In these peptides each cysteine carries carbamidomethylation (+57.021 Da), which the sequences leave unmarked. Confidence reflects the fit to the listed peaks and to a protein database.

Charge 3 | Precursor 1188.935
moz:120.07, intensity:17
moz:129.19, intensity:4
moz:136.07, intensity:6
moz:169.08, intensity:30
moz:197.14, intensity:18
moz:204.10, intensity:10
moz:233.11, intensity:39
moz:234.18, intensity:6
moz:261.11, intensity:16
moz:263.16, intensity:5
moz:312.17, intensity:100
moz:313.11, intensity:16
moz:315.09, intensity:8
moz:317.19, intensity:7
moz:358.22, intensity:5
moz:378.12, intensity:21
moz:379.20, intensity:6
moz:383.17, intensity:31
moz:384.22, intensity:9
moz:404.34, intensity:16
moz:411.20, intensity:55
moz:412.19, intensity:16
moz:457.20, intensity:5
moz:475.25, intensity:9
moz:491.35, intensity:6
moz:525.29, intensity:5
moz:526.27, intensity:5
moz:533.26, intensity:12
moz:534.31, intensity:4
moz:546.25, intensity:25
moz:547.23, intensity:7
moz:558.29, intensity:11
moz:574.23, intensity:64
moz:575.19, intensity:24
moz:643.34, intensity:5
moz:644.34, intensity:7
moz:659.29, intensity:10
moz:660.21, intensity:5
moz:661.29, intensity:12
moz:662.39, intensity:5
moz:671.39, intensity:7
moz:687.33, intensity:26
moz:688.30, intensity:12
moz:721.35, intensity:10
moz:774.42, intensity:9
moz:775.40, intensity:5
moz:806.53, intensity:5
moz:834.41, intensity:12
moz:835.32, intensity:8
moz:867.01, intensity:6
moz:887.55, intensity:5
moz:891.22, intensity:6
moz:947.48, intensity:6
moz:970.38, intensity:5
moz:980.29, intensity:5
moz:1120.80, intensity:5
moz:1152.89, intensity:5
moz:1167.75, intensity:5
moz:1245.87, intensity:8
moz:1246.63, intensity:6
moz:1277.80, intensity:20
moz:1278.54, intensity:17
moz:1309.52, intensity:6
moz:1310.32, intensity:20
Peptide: FIPVDVYIPGCPPRPEAYM(+15.99)QALM(+15.99)LLQESIGK, 0.99
PTMs: oxidation on M19 and oxidation on M23 | Monoisotopic mass: 3563.7867 Da | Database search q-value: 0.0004 | Precursor neutral mass: 3563.783 Da
Peak assignments:
204.10 y2
317.19 y3
404.34 y4
533.26 y5
661.29 y6
774.42 y7
887.55 y8
574.23 y10(2+)
1309.52 y23(2+)
261.11 b2
358.22 b3
457.20 b4
671.39 b6
834.41 b7
947.48 b8
644.34 y6-NH3
233.11 a2
120.07 immonium F
136.07 immonium Y
534.31 y5 isotope
662.39 y6 isotope
775.40 y7 isotope
835.32 b7 isotope

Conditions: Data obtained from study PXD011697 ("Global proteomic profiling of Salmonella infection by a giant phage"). organism=Salmonella phage SPN3US. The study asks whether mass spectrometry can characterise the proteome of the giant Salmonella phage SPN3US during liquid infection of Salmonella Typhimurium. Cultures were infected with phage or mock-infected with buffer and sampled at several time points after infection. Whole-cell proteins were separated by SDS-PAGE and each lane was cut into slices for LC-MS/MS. Conditions of this sample: material: cells; medium: M9CA medium with glucose. Protease: trypsin. The experiment used Orbitrap Fusion Lumos as its mass spectrometer. The fragment scans are low resolution (about ±0.5 m/z).